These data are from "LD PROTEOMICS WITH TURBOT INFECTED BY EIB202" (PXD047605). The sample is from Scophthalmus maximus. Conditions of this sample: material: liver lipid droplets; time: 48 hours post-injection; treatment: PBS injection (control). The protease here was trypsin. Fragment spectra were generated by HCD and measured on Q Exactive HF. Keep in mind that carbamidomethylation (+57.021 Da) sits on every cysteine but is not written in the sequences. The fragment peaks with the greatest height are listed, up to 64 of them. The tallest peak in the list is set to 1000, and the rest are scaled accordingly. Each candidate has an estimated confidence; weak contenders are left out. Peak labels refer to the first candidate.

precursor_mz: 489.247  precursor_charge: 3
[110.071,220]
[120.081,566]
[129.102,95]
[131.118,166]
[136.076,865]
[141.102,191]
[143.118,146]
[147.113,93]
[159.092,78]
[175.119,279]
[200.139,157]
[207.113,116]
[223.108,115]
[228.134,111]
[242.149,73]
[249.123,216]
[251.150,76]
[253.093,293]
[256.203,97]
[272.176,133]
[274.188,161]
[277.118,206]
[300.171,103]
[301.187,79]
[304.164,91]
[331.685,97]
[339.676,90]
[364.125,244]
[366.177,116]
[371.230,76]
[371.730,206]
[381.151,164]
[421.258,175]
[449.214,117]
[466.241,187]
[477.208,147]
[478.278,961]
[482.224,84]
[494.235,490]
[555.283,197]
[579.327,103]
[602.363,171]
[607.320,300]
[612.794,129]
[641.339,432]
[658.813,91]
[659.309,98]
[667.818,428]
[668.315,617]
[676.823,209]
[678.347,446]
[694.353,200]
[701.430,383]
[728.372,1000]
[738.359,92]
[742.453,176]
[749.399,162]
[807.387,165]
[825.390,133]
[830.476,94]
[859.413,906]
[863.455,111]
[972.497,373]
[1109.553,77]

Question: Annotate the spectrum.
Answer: 175.119 = y1, 274.188 = y2, 421.258 = y3, 478.278 = y4, 641.339 = y5, 728.372 = y6, 859.413 = y7, 972.497 = y8, 1109.553 = y9, 555.283 = y9^2, 612.794 = y10^2, 676.823 = y11^2, 242.149 = b2, 494.235 = b4, 607.320 = b5, 304.164 = b5^2, 738.359 = b6, 825.390 = b7, 667.818 = y11-H2O^2, 668.315 = y11-NH3^2, 477.208 = b4-NH3, 807.387 = b7-H2O, 466.241 = a4, 579.327 = a5, 251.150 = internal HI, 253.093 = internal DH, 366.177 = internal DHI, 381.151 = internal QDH, 110.071 = immonium H, 120.081 = immonium F, 136.076 = immonium Y

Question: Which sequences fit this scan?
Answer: IQDHIMSYGFVR, probability 99%

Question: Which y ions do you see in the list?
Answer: y1, y2, y3, y4, y5, y6, y7, y8, y9, y10 and y11.

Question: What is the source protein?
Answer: Trifunctional enzyme subunit alpha, mitochondrial (hadhab, A0A8D3CEM1), residues 297 to 308 (not unique: other genes encoding it, 1).